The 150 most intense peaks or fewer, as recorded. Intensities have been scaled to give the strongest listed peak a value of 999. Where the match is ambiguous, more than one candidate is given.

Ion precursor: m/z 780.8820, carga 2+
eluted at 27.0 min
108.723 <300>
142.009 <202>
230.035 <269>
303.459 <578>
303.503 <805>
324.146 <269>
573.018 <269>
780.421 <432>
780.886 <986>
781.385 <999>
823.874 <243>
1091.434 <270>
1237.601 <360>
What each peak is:
y10: 1237.60
b2 +HW: 324.15
precursor^2+: 780.89
precursor^2+ isotope: 781.39
Best hit: HWEHEERPEAIK
Match probability: 60%

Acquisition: Material from Drosophila melanogaster was analysed. Digestion: trypsin. MS/MS on Q Exactive HF, fragmentation by HCD.